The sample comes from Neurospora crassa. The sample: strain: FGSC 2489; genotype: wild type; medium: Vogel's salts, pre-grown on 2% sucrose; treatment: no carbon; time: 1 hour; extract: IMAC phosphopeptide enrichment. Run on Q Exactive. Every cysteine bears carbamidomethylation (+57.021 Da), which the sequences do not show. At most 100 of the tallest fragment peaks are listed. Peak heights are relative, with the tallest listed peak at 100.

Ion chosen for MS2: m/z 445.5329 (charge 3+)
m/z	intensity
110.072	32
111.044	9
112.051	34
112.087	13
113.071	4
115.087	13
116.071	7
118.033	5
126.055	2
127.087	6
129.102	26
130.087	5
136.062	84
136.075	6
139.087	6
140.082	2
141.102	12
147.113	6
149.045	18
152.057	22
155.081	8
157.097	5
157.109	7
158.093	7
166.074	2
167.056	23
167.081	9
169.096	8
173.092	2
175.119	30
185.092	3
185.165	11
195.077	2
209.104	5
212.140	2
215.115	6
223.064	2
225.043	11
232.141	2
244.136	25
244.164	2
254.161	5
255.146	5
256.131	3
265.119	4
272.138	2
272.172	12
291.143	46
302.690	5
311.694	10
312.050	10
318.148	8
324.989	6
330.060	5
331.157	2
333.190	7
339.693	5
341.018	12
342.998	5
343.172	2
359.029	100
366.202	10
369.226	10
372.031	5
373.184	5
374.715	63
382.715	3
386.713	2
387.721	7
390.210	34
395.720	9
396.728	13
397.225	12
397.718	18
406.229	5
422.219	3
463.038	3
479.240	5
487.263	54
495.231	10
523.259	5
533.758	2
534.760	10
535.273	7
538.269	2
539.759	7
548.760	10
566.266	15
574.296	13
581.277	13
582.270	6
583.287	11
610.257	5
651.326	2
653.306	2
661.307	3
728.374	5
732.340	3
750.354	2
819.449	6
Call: APS(ph)RDGPSPGTGR [95%]
Modifications: phosphorylation on S3; Molecular formula: C50H84N19O22P; Monoisotopic mass: 1333.5776 Da; Share of listed intensity explained: 24%; Bonds covered: 8 of 12; Observed mass: 1333.577 Da
Fragment assignments: {"487.263": "y5", "390.210": "y4", "175.119": "y1", "244.136": "y5²⁺", "566.266": "b6-H3PO4", "112.087": "R-NH3 immonium", "574.296": "y6", "141.102": "a2", "583.287": "y12-H3PO4²⁺", "534.760": "y11-H3PO4²⁺", "169.096": "b2", "158.093": "y1-NH3", "333.190": "y3", "157.109": "y1-H2O", "215.115": "y2-NH3", "373.184": "y4-NH3", "728.374": "y8", "256.131": "PGT internal", "232.141": "y2", "750.354": "b8-H3PO4"}